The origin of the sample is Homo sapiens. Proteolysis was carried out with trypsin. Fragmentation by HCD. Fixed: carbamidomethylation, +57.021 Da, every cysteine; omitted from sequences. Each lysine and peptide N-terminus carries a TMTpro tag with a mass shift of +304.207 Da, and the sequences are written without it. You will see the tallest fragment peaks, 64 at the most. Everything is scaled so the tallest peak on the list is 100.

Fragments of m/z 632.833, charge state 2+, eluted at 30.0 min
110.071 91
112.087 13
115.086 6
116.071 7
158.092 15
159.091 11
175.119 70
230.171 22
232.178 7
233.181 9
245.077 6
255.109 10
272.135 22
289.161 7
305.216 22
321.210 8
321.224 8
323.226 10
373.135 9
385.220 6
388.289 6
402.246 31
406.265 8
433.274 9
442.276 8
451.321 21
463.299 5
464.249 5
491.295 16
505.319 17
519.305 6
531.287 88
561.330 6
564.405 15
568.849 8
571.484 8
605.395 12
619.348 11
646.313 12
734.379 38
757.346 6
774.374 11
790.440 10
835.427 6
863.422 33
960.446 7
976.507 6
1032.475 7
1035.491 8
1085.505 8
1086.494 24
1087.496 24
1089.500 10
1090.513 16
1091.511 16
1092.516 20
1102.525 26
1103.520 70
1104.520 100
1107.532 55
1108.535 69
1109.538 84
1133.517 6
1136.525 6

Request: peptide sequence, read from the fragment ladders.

The precursor appears at m/z 632.833 with charge 2+; its neutral mass is 1263.651 Da.

y ladder from the C-terminus, baseline water + proton = 19.018:
y1 175.119: +156.101 = R
y2 289.161: +114.042 = N
y3 402.246: +113.085 = L/I
y4 531.287: +129.041 = E
y5 646.313: +115.026 = D
y6 774.374: +128.061 = Q
What is left from the last y ion to MH+: 490.28 = W with the terminal +304.21

Stepping through the b ions from the N-terminus, beginning from a proton (1.007):
b1 491.295: +490.288 = W with the terminal +304.21
b2 619.348: +128.053 = Q
b3 734.379: +115.031 = D
b4 863.422: +129.043 = E
b5 976.507: +113.085 = L/I
Going from the last b ion to the whole peptide (MH+ minus water): 270.14 = a gap that could be N + R

Peptide: WQDELNR | calculated mass: 1263.653 Da. The masses do not tell L from I, so that choice is not read from the ladders.

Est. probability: 0.99
Peak assignments: 531.287 y(4)+ | 175.119 y(1)+ | 734.379 b(3)+ | 863.422 b(4)+ | 402.246 y(3)+ | 305.216 tag ion | 272.135 y(2)-NH3+ | 491.295 b(1)+ | 158.092 y(1)-NH3+ | 112.087 Imm-R-NH3 | 646.313 y(5)+ | 774.374 y(6)+ | 159.091 Imm-W | 619.348 b(2)+ | 373.135 internal QDE | 289.161 y(2)+ | 976.507 b(5)+ | 835.427 a(4)+ | 385.220 y(3)-NH3+ | 757.346 y(6)-NH3+ | 463.299 a(1)+